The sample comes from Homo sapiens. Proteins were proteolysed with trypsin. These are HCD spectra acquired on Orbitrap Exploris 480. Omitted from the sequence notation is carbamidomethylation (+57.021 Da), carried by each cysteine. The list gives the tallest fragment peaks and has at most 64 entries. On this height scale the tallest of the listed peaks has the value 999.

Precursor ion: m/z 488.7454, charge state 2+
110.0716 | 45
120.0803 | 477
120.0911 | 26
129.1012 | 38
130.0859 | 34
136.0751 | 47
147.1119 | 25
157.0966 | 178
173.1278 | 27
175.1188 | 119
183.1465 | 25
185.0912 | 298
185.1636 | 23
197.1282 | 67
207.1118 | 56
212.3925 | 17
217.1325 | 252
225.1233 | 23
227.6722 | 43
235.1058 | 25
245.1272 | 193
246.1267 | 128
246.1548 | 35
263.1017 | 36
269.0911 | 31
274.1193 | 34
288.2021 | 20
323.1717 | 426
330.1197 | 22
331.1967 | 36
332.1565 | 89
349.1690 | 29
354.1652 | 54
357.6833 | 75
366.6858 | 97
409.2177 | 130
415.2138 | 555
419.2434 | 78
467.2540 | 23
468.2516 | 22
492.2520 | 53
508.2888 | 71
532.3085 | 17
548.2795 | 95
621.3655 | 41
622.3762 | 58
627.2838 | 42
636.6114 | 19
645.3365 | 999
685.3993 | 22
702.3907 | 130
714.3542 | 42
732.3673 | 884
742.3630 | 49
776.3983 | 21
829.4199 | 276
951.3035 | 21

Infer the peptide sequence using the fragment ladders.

The neutral mass of the precursor (m/z 488.7454, 2+) is 975.476 Da.

For the y series, read from the C-terminus and start from water plus a proton (19.018):
y1 175.1188: +156.1010 = R
y2 288.2021: +113.0833 = L/I
y3 419.2434: +131.0413 = M
y4 548.2795: +129.0361 = E
y5 645.3365: +97.0570 = P
y6 732.3673: +87.0308 = S
y7 829.4199: +97.0526 = P
From the final y ion to the full peptide (MH+): 147.06 = F

Reading the b ions from the N-terminus, with a proton (1.007) as the start:
b2 245.1272: +244.1199 = perhaps F + P, or L/I + M (order unknown)
b3 332.1565: +87.0293 = S

Match: FPSPEMIR, calculated mass 975.485 Da. Caveat: nothing in these steps tells L from I.

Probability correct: 0.90
Marked peaks:
175.1188,y1
288.2021,y2
419.2434,y3
548.2795,y4
645.3365,y5
323.1717,y5^2+
732.3673,y6
366.6858,y6^2+
829.4199,y7
415.2138,y7^2+
245.1272,b2
332.1565,b3
714.3542,y6-H2O
357.6833,y6-H2O^2+
217.1325,a2
157.0966,int. PS-CO
185.0912,int. PS
120.0803,imm. F